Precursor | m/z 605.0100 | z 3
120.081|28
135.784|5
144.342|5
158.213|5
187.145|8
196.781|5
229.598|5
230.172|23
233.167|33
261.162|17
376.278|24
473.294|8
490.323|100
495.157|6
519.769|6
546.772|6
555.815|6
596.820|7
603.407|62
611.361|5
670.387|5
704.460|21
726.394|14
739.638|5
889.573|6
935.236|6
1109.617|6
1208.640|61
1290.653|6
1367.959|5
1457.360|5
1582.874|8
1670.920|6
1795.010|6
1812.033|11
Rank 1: FLITHNPTNATLNK[TMT6plex] - 99%
Formula: C79[13C]4H134N21[15N]O23
Monoisotopic mass: 1812.0097 Da
Precursor mass error: -0.8 ppm
Explained intensity: 64%
Cleavages seen: 7 of 13
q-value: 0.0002
Labelled peaks:
F immonium	120.081
whole tag	230.172
a2	233.167
b2	261.162
y1	376.278
y2-NH3	473.294
y2	490.323
b9^2+	519.769
b11-H2O^2+	596.820
y3	603.407
y4	704.460
b6	726.394

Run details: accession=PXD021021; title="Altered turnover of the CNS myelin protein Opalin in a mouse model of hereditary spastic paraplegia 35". Species: Mus musculus. Experimental condition: material: brain myelin; mixed conditions: wild type and FA2H knockout at 6, 13 and 17 months. Digestion: trypsin. MS used: LTQ Orbitrap Velos. Fragment peaks have been charge-reduced to 1+ wherever their charge could be determined.